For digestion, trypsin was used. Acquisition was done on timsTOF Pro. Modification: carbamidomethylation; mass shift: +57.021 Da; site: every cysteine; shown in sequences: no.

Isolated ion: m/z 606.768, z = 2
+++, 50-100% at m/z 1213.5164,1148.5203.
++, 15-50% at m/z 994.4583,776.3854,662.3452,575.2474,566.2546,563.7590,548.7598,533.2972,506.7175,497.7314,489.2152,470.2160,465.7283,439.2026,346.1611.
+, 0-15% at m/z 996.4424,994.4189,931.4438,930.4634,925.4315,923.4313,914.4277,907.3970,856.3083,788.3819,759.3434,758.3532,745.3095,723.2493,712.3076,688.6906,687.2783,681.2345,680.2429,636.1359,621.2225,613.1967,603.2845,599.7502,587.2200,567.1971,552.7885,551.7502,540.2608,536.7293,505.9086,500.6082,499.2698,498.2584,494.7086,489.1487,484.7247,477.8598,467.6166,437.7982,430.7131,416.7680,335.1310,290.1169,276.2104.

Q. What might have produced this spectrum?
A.
* SMAM(+15.99)NEEEKK (0.99)

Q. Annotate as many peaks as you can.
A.
ion	m/z
y8	994.4583
y8(2+)	497.7314
y6	776.3854
y8-NH3(2+)	489.2152
y4	533.2972
y5	662.3452
y7	923.4313
y8-CH4SO	930.4634
b3	290.1169
b6	680.2429

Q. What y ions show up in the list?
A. y4, y5, y6, y7 and y8.

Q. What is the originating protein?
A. ATP-dependent zinc metalloprotease FtsH (ftsH, B8H444), residues 399 to 408.

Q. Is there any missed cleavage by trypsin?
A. Cleavage was missed after K9, for a total of 1.

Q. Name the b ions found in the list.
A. b3 and b6.